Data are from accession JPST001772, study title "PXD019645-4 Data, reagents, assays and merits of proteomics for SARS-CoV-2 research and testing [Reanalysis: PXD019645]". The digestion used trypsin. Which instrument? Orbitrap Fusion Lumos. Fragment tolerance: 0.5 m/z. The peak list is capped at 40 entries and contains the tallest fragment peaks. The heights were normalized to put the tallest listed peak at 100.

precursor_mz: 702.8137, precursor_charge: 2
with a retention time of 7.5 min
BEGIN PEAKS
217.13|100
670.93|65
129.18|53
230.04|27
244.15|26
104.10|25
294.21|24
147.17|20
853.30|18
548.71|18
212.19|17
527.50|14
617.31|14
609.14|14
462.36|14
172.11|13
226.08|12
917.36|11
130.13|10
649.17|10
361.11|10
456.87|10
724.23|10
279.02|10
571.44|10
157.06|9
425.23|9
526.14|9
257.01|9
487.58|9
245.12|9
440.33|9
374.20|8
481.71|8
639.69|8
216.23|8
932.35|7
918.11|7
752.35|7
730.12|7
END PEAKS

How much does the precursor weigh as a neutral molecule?
First m/z − 1.00728, then × 2: 1403.613 Da.

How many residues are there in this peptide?
11 residues in total.

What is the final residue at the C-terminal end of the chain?
Lysine [K].

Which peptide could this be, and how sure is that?
MLDKEDFTMM(ox)K (high); MLDKEDFTM(ox)MK (very low)
Too few site-determining ions to place the modification firmly.

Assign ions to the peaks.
{"y(1)": 147.17, "y(2)": 294.21, "y(3)": 425.23, "y(4)": 526.14, "y(7)": 917.36, "b(5)": 617.31, "b(7)++": 440.33, "y(1)-H2O": 129.18, "a(2)": 217.13}

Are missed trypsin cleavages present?
Yes, 1: after K4.

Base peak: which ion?
m/z: 217.13 | Ion: a(2) | Description: the first 2 residues (ML), charge 1+, minus CO

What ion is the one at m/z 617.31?
Assignment for m/z 617.31: b(5), i.e. the first 5 residues (MLDKE), charge 1+.

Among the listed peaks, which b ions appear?
b5 and b7.